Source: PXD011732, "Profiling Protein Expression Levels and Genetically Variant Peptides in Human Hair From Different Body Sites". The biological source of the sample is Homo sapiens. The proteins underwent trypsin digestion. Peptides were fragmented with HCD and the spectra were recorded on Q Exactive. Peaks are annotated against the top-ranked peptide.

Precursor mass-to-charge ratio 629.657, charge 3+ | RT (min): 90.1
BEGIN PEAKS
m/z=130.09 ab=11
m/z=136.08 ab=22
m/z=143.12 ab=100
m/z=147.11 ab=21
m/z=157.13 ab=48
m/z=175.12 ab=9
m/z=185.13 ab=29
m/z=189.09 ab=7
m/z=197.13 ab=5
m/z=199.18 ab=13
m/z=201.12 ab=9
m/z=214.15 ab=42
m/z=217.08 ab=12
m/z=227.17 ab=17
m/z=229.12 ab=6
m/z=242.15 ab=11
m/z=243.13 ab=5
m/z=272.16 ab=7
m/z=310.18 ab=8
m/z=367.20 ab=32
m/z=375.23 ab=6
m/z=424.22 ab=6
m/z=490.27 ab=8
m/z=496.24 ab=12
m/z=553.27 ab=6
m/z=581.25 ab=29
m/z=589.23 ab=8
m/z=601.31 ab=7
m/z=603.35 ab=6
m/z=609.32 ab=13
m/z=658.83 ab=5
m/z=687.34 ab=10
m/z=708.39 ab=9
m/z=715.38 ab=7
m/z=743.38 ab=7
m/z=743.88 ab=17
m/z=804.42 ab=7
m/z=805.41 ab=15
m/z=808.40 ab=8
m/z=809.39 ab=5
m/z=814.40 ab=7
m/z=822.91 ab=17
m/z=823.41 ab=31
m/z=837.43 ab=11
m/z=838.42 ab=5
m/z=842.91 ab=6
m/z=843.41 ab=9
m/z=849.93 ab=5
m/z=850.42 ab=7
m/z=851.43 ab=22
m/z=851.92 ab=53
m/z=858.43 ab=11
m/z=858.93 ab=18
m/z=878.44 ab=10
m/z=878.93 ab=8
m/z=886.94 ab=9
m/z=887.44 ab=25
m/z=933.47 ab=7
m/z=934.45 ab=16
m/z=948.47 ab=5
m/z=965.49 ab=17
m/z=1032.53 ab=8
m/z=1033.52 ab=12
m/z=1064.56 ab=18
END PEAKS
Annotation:
130.09 y1-NH3
136.08 imm(Y)
147.11 y1
157.13 a2
185.13 b2
189.09 int SE-CO
201.12 int EV-CO
217.08 int SE
229.12 int EV
243.13 int EL
272.16 b3
310.18 y2
367.20 y3
496.24 y4
601.31 y10++
609.32 y5
687.34 y11++
708.39 y6
743.88 y12++
808.40 y13++
837.43 y7
842.91 y14-H2O++
843.41 y14-NH3++
851.92 y14++
878.93 y15-NH3++
887.44 y15++
948.47 y8-NH3
965.49 y8
1064.56 y9
What it could be: {"LASELD(+57.02)HVQEVLEGYK": "about even", "LASELDH(+57.02)VQEVLEGYK": "less likely"}
The peaks do not settle the modification site.
Measured neutral mass: 1885.949 Da